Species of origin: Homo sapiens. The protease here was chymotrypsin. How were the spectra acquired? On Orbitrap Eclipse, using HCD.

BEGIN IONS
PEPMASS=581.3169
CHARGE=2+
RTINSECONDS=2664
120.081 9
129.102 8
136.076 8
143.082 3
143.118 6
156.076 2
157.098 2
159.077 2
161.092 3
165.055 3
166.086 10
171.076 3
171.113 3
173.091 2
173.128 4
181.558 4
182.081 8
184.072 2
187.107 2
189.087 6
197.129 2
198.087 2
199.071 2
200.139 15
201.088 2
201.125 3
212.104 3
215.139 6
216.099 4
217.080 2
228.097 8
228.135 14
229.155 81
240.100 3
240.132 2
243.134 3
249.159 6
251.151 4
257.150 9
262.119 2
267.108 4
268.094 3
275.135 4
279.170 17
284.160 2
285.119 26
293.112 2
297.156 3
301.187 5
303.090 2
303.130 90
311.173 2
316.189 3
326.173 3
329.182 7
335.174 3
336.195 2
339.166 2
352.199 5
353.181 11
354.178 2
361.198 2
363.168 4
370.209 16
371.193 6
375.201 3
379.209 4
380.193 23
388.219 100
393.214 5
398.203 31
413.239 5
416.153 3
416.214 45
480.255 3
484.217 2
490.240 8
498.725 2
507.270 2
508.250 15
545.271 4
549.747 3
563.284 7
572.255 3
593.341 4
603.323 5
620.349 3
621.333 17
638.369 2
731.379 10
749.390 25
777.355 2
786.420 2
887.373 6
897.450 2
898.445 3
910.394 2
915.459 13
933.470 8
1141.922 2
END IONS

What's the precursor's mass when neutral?
Computed: 1160.619 Da. Method: (m/z − 1.00728) × 2.

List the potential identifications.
{"EIQHIQPSPL": "very high"}

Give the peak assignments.
215.139 -> a2 | 229.155 -> y2 | 243.134 -> b2 | 311.173 -> b5(2+) | 316.189 -> y3 | 353.181 -> b3-18 | 371.193 -> b3 | 375.201 -> b6(2+) | 379.209 -> internal-IQH | 413.239 -> y4 | 480.255 -> a4 | 490.240 -> b4-18 | 507.270 -> internal-QHIQ | 508.250 -> b4 | 593.341 -> a5 | 603.323 -> b5-18 | 621.333 -> b5 | 731.379 -> b6-18 | 749.390 -> b6 | 915.459 -> b8-18 | 933.470 -> b8

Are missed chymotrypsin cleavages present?
Missed cleavages: none.

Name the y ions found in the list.
y2, y3 and y4.

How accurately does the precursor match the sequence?
theoretical_mz=581.3168; error=+0.2 ppm.